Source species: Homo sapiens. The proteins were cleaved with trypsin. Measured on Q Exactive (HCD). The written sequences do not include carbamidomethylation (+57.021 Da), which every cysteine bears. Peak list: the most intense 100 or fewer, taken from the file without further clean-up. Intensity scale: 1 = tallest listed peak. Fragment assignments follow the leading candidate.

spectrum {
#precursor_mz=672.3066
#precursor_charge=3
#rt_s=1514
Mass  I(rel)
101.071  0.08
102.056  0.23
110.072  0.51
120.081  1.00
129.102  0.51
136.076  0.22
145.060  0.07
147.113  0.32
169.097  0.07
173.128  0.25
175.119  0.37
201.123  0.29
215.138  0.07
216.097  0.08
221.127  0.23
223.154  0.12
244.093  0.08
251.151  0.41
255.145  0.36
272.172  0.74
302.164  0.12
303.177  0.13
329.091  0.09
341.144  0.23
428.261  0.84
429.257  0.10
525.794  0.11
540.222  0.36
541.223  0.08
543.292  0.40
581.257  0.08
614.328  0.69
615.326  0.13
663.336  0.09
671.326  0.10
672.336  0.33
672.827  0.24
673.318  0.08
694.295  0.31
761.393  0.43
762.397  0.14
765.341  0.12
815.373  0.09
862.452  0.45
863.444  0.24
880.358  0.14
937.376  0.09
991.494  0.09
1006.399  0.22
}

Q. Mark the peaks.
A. Imm-E = 102.06; Imm-H = 110.07; Imm-F = 120.08; internal GS = 145.06; y1 = 175.12; a2 = 223.15; internal GAD = 244.09; b2 = 251.15; y2-NH3 = 255.15; y2 = 272.17; internal PGAD = 341.14; y4 = 428.26; b4 = 540.22; b4 M+1 = 541.22; y5 = 543.29; y6 = 614.33; y6 M+1 = 615.33; b6 = 694.30; y7 = 761.39; y7 M+1 = 762.40; b7 = 765.34; y8 = 862.45; b8 = 880.36; b9 = 937.38; y9 = 991.49; b10-H2O = 1006.40

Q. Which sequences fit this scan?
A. HLCEPGADGSETFADGVPR 99%

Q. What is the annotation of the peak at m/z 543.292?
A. The m/z 543.292 peak is y5, meaning the last 5 residues (DGVPR), charge 1+.

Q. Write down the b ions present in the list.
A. b2, b4, b6, b7, b8 and b9.